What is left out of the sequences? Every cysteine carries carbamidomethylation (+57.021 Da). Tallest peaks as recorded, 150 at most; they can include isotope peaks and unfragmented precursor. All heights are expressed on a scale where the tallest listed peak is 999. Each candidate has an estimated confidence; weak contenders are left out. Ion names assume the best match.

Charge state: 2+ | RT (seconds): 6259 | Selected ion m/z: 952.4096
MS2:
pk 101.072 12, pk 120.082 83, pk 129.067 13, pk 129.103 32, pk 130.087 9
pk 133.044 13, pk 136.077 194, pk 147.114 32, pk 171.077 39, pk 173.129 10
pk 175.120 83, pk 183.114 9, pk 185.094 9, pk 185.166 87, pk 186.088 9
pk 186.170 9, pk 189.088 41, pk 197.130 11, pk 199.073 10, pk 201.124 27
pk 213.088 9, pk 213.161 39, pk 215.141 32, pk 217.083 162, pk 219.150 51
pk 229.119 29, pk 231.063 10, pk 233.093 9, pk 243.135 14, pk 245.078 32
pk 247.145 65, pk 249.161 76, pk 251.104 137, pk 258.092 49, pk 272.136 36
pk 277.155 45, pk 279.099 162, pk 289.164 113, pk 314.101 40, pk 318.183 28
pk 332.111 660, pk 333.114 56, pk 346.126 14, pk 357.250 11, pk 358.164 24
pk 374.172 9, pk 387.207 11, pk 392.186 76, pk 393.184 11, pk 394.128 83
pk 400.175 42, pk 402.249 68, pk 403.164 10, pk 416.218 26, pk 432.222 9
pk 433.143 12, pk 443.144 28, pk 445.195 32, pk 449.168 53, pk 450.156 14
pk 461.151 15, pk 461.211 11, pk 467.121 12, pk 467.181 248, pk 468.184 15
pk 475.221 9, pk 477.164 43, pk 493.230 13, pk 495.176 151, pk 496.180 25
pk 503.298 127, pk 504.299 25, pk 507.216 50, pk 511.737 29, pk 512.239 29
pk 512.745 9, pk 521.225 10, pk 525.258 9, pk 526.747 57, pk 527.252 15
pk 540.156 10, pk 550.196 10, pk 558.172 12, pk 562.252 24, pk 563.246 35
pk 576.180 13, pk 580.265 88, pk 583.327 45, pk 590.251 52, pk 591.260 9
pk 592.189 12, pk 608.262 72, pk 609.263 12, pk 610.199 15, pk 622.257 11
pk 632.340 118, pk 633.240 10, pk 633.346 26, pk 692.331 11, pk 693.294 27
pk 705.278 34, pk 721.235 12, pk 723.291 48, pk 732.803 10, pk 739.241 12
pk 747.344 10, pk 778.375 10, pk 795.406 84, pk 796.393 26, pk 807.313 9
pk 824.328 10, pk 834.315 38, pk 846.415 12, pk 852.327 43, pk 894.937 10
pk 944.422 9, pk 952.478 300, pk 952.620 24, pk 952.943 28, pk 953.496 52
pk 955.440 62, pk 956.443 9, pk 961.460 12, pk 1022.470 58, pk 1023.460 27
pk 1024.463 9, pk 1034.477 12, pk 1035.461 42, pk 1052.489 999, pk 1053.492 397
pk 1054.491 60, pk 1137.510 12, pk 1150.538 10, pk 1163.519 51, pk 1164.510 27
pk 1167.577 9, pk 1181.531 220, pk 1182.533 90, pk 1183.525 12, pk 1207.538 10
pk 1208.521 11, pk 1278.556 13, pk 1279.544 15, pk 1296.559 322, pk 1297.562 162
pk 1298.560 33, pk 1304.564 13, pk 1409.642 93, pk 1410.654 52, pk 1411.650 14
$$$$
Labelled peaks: 175.120 (y1); 289.164 (y2); 402.249 (y3); 503.298 (y4); 632.340 (y5); 795.406 (y6); 955.440 (y7); 1052.489 (y8); 526.747 (y8^2); 1181.531 (y9); 1296.559 (y10); 1409.642 (y11); 217.083 (b2); 332.111 (b3); 495.176 (b4); 608.262 (b5); 723.291 (b6); 852.327 (b7); 272.136 (y2-17); 778.375 (y6-17); 1034.477 (y8-18); 1035.461 (y8-17); 1163.519 (y9-18); 1278.556 (y10-18); 1279.544 (y10-17); 199.073 (b2-18); 314.101 (b3-18); 477.164 (b4-18); 590.251 (b5-18); 705.278 (b6-18); 834.315 (b7-18); 189.088 (a2); 467.181 (a4); 580.265 (a5); 197.130 (int. TI-18); 201.124 (int. LD-28); 215.141 (int. TI); 229.119 (int. LD); 231.063 (int. DD); 245.078 (int. DQ(deam)); 249.161 (int. YL-28); 251.104 (int. DY-28); 258.092 (int. PC); 277.155 (int. YL); 279.099 (int. DY); 358.164 (int. LDQ(deam)); 392.186 (int. DYL); 394.128 (int. DDY); 507.216 (int. DDYL); 521.225 (int. YLDQ(deam)); 133.044 (Imm-C(cam)); 136.077 (Imm-Y); 333.114 (b3 iso1); 468.184 (a4 iso1); 496.180 (b4 iso1); 504.299 (y4 iso1); 527.252 (y8^2 iso1); 591.260 (b5-18 iso1); 609.263 (b5 iso1); 633.346 (y5 iso1); 956.443 (y7 iso1); 1053.492 (y8 iso1); 1054.491 (y8 iso2); 1182.533 (y9 iso1); 1297.562 (y10 iso1); 1298.560 (y10 iso2); 1410.654 (y11 iso1); 1411.650 (y11 iso2)
Peptide matches:
* TDDYLDQ(deam)PCYETINR, probability 0.99
Modifications: deamidation on Q7
Formula: C80H118N20O32S
Explained intensity: 76%
Protein's organism: Homo sapiens
Precursor neutral mass: 1902.805 Da
Stretches of unproven order: T1-D2

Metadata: Organism(s): Homo sapiens. The sample: method: Q Exactive, LC-MS/MS. Cleaved with trypsin. Fragmentation by HCD.